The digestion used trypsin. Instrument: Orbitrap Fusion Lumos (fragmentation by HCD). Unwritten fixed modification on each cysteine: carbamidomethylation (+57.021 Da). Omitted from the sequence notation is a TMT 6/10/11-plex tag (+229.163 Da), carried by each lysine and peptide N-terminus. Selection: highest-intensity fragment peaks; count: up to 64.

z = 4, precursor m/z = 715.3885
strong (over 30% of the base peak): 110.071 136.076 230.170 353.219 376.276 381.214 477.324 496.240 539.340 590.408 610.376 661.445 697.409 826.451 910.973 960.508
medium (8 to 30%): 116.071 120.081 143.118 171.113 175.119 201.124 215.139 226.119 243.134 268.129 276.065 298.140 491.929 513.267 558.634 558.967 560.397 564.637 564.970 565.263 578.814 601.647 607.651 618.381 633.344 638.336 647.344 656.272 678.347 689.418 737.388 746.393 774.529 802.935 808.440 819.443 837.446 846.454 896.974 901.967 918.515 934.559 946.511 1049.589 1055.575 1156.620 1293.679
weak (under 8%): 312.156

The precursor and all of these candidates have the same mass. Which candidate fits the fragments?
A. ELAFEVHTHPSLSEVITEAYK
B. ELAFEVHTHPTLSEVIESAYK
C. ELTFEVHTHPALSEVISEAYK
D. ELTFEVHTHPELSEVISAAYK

(B)
Series b and y, matched ions: 10 for A, 19 for B, 12 for C and 3 for D.

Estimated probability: 99%
Peak assignments:
ion	m/z
y1 +K	376.276
y2 +Y	539.340
y3 +A	610.376
y4 +S	697.409
y5 +E	826.451
b5	819.443
b6 +V	918.515
b7 +H	1055.575
b8 +T	1156.620
b8^2+	578.814
b9 +H	1293.679
b9^2+	647.344
b11^2+ +PT	746.393
b12^2+ +L	802.935
b13^2+ +S	846.454
b13^3+	564.637
b14^2+ +E	910.973
b14^3+	607.651
b15^2+ +V	960.508
y5-18	808.440
b9-18^2+	638.336
b11-18^2+	737.388
b13-18^2+	837.446
b14-18^2+	901.967
int LS	201.124
int TL	215.139
int IE	243.134
H immonium	110.071
F immonium	120.081
Y immonium	136.076
cleaved tag	230.170
b13^3+ 13C	564.970